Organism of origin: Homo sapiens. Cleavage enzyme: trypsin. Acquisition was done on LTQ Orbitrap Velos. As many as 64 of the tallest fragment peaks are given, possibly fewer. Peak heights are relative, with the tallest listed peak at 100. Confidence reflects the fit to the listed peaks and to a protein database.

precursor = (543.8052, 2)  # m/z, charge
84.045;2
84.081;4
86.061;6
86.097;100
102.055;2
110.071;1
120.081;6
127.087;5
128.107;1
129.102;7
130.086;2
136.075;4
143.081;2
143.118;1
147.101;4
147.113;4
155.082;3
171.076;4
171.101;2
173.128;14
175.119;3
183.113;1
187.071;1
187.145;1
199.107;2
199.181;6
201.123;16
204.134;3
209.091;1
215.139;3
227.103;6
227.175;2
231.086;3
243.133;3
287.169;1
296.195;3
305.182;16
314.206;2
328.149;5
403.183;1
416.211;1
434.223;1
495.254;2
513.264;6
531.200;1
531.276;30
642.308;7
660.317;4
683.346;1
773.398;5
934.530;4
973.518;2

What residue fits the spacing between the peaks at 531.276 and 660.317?
A gap of 129.041 fits glutamate (E), residue mass 129.043.

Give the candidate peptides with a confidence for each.
ISILEPETGK (99%)

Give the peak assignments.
{"84.045": "immonium E-H2O", "84.081": "immonium K-NH3", "86.097": "immonium L/I", "102.055": "immonium E", "129.102": "y1-H2O", "130.086": "y1-NH3", "147.113": "y1", "173.128": "a2", "183.113": "b2-H2O", "199.107": "internal EP-CO", "199.181": "internal IL-CO", "201.123": "b2", "204.134": "y2", "209.091": "internal EP-H2O", "215.139": "internal LE-CO", "227.103": "internal EP", "227.175": "internal IL", "243.133": "internal LE", "287.169": "y3-H2O", "296.195": "b3-H2O", "305.182": "y3", "314.206": "b3", "328.149": "internal PET", "416.211": "y4-H2O", "434.223": "y4", "513.264": "y5-H2O", "531.276": "y5", "642.308": "y6-H2O", "660.317": "y6", "773.398": "y7", "973.518": "y9"}

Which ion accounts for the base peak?
For m/z 86.097, the assignment is immonium L/I: the immonium ion of leucine or isoleucine.

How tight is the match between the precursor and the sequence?
The mass error is -0.9 ppm, as the calculated m/z is 543.8057.

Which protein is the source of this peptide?
Envoplakin (EVPL, Q92817), residues 1686 to 1695.